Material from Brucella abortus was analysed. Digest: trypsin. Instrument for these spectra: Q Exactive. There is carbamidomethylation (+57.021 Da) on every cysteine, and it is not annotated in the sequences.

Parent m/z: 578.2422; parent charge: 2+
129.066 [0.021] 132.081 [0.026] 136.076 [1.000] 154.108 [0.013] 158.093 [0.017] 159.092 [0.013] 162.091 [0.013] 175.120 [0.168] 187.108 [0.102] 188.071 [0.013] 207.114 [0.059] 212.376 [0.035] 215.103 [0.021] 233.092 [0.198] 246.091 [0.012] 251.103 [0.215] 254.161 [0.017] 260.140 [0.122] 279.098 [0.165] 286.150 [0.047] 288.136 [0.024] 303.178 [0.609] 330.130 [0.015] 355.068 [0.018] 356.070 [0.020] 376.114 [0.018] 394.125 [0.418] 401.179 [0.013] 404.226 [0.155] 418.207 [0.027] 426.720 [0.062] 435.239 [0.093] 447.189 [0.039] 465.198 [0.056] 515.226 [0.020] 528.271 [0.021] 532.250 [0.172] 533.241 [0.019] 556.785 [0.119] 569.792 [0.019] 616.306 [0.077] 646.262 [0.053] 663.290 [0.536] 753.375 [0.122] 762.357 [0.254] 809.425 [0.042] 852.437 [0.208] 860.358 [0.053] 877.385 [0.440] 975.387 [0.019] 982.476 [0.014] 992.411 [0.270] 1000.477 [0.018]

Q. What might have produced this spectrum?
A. YDDVMNDQR
Chance of being right: 99%
Alternatives: none close

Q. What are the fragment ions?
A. 136.076 is imm Y, 303.178 is y2, 663.290 is y5, 877.385 is y7, 394.125 is b3, 992.411 is y8, 762.357 is y6, 251.103 is a2, 532.250 is y4, 175.120 is y1, 279.098 is b2, 187.108 is internal DV-CO, 646.262 is y5-NH3, 860.358 is y7-NH3, 286.150 is y2-NH3, 418.207 is y3, 215.103 is internal DV, 515.226 is y4-NH3, 975.387 is y8-NH3, 376.114 is b3-H2O, 158.093 is y1-NH3, 330.130 is internal DDV, 401.179 is y3-NH3, 246.091 is internal MN

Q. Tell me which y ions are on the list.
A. y1, y2, y3, y4, y5, y6, y7 and y8.

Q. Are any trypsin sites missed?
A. Count: 0.

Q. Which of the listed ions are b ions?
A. b2 and b3.

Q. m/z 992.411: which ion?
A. The signal at m/z 992.411 corresponds to y8, namely the last 8 residues (DDVMNDQR), charge 1+.